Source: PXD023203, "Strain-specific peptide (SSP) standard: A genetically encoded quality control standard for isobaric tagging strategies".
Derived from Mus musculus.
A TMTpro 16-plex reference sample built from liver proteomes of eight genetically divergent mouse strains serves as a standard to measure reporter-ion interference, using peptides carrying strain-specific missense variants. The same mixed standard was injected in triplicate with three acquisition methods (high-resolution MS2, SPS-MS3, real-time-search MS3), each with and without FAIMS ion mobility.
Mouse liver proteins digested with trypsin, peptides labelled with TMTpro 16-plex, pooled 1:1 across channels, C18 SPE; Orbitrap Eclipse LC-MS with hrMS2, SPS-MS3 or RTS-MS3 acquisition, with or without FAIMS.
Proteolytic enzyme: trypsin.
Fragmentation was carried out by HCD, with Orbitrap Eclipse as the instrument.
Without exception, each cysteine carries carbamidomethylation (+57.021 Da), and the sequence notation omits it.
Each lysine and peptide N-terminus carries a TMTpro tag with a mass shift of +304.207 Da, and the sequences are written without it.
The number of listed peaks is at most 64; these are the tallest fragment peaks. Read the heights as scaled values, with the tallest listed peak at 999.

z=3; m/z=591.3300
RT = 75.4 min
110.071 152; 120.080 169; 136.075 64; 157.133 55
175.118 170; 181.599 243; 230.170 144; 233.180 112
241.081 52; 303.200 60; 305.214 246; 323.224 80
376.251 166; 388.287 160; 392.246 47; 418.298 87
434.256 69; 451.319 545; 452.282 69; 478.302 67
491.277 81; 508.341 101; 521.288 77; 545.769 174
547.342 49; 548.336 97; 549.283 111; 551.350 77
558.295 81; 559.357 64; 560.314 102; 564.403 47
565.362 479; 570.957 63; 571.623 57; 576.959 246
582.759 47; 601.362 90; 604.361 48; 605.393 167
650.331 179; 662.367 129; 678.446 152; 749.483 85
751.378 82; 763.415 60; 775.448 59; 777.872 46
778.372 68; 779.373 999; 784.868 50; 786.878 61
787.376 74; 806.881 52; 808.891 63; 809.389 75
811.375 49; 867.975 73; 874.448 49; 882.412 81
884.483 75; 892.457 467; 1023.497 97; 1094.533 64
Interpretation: SEEEIMAINK
Chance of being right: 99%
Also possible: nothing close
PTMs: only the fixed ones | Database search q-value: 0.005
Fragment annotation: 779.373 [b4] | 451.319 [y1] | 565.362 [y2] | 892.457 [b5] | 305.214 [intact tag] | 650.331 [b3] | 678.446 [y3] | 548.336 [y2-NH3] | 1023.497 [b6] | 749.483 [y4] | 751.378 [a4] | 521.288 [b2] | 1094.533 [b7] | 874.448 [b5-H2O] | 392.246 [b1]